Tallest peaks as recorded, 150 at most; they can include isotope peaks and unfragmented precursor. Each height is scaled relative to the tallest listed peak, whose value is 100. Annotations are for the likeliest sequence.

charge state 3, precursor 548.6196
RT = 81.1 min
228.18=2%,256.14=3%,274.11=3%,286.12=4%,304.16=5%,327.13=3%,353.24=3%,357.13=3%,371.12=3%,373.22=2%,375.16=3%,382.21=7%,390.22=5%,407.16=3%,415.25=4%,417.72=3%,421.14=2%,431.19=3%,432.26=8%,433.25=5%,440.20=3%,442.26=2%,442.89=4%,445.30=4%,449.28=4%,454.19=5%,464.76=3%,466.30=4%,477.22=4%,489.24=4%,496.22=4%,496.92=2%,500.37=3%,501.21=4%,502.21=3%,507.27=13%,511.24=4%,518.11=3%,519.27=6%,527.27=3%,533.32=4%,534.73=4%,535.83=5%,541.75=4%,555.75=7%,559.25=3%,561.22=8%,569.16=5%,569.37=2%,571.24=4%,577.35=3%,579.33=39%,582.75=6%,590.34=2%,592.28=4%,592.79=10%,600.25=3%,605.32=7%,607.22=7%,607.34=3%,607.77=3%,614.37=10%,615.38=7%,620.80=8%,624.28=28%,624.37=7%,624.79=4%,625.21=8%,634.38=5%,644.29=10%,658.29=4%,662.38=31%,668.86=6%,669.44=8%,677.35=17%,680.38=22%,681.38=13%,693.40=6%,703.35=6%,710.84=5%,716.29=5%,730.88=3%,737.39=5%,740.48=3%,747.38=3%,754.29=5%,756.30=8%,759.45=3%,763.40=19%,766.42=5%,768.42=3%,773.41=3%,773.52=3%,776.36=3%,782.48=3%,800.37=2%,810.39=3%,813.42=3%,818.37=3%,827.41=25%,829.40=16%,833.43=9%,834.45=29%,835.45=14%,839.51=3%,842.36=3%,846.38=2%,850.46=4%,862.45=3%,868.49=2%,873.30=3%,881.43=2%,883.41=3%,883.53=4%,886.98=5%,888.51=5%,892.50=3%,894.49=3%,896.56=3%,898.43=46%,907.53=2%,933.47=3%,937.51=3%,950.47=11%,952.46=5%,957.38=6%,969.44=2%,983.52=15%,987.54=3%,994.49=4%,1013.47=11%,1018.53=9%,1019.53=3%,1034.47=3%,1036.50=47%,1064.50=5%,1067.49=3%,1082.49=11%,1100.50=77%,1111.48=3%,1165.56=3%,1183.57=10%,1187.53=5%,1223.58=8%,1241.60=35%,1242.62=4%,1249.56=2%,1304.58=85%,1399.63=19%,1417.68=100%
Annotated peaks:
mz,ion
1417.68,y12
1304.58,y11
1100.50,y9
1036.50,y9-CH4SO
898.43,y7
579.33,y4
834.45,y7-CH4SO
624.28,y10^2+
827.41,y6
680.38,y5
835.45,y7-CH4SO iso1
681.38,y5 iso1
1013.47,y8
1082.49,y9-H2O
1183.57,y10-CH4SO
644.29,y11-NH3^2+
432.26,y3
304.16,y2
541.75,y9-H2O^2+
407.16,int. GFSD
810.39,y6-NH3
881.43,y7-NH3
Candidate: LLLGFSDAM(ox)TFKER, 0.50 / ILLGFSDAM(ox)TFKER, 0.50

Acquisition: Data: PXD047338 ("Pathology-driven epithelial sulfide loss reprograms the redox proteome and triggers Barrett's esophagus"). In terms of species, the sample is from Homo sapiens. Sample conditions: material: esophageal biopsy. Proteolytic enzyme: trypsin. Instrument: timsTOF Pro 2.